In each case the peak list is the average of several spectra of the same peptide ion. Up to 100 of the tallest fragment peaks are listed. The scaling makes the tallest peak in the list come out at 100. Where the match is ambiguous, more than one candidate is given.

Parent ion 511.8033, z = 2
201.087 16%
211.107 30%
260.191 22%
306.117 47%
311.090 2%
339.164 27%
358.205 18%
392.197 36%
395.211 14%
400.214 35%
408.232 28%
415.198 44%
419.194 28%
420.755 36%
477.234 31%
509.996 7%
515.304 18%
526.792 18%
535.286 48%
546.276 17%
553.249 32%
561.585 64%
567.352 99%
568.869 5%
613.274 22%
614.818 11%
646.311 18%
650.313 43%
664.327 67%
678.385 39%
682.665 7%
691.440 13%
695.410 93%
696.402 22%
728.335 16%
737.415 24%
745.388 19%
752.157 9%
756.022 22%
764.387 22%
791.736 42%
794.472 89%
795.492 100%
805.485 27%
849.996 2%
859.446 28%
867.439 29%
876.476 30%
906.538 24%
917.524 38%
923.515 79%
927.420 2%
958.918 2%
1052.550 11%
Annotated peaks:
260.191 → y2 +IK
567.352 → y5 +GHL
695.410 → y6 +Q
794.472 → y7 +V
923.515 → y8 +E
650.313 → b6
876.476 → b8 +LI
678.385 → y6-NH3
211.107 → b2-H2O
745.388 → b7-H2O
859.446 → b8-NH3
696.402 → y6 M+1
Candidate sequences:
1) VEVQGHLIK	firm
Elemental formula: C46H79N13O13 | Calculated monoisotopic mass: 1021.5920 Da | Bonds covered: 7 of 8 | Residues the ladder does not order: G5-H6

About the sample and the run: Biological source: Zea mays. The spectra were recorded with CID fragmentation.